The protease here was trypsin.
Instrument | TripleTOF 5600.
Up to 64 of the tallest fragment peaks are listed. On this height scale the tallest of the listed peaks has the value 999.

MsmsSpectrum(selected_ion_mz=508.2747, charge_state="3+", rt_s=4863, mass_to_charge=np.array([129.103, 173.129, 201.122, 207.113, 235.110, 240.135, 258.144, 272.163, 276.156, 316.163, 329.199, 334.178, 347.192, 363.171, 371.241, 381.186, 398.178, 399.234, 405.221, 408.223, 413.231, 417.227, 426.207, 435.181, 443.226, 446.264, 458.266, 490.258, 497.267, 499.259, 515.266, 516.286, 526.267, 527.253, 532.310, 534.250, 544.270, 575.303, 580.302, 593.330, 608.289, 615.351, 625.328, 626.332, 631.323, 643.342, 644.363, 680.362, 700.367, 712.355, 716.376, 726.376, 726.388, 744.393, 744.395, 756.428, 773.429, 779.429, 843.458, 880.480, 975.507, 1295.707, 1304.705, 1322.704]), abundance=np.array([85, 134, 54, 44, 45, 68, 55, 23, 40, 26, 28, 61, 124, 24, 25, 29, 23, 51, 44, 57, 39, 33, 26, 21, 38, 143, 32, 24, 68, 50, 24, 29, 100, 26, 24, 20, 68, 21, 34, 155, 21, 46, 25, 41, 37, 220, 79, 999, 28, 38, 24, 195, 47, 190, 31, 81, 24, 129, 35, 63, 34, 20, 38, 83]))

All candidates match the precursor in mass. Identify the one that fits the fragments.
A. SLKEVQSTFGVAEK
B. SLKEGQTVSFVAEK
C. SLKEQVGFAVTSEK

Best fit: B

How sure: 99%
Ions assigned:
y1-H2O+ 129.103
a2+ 173.129
b2+ 201.122
int SF-CO 207.113
int SF 235.110
b5++ 258.144
y2+ 276.156
int VSF 334.178
y3+ 347.192
b8-H2O++ 413.231
int KEGQ 443.226
y4+ 446.264
b4+ 458.266
b5-H2O+ 497.267
b11-NH3++ 580.302
y5+ 593.330
a6+ 615.351
b6-H2O+ 625.328
b6+ 643.342
y6+ 680.362
b7-H2O+ 726.376
b7+ 744.393
y7+ 779.429
b8+ 843.458
y8+ 880.480
y12-H2O+ 1304.705
y12+ 1322.704